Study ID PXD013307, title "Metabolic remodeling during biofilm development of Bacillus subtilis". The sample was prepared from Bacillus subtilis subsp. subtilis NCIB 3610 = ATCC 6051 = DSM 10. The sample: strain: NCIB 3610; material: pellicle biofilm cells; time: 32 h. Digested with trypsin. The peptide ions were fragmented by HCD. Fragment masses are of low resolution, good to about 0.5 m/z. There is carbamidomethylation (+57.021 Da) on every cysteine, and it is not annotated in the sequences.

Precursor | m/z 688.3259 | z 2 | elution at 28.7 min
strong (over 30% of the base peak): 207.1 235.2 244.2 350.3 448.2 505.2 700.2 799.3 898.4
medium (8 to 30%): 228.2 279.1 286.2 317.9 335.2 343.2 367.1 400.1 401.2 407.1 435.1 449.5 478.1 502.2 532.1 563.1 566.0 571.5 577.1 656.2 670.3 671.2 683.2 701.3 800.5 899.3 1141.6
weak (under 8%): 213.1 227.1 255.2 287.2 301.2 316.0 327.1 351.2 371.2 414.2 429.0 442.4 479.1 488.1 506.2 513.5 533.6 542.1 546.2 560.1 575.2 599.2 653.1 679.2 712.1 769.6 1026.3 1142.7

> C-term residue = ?
Arginine (R).

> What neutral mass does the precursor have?
That works out to 1374.637 Da: (m/z − 1.00728) × 2.

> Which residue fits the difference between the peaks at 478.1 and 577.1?
The step is 99.0; valine (V) has residue mass 99.1 and matches it.

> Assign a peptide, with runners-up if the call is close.
AYDQVVHDICR, probability 99%

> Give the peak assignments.
207.1 -> a2, 235.2 -> b2, 317.9 -> y2-NH3, 335.2 -> y2, 350.3 -> b3 or y5(2+), 400.1 -> y6(2+), 407.1 -> b7(2+), 448.2 -> y3, 478.1 -> b4, 479.1 -> b4 iso1, 546.2 -> y4-NH3, 560.1 -> b5-NH3, 563.1 -> y4, 571.5 -> y9(2+), 577.1 -> b5, 679.2 -> precursor-H2O(2+), 683.2 -> y5-NH3, 700.2 -> y5, 701.3 -> y5 iso1, 799.3 -> y6, 800.5 -> y6 iso1, 898.4 -> y7, 899.3 -> y7 iso1, 1026.3 -> y8, 1141.6 -> y9, 1142.7 -> y9 iso1

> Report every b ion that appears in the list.
b2, b4, b5 and b7.

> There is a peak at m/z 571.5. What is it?
The ion observed at m/z 571.5 is y9(2+). It represents the last 9 residues (DQVVHDICR), charge 2+.

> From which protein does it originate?
1-deoxy-D-xylulose-5-phosphate synthase (dxs, P54523), residues 396 to 406.

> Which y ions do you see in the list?
y2, y3, y4, y5, y6, y7, y8 and y9.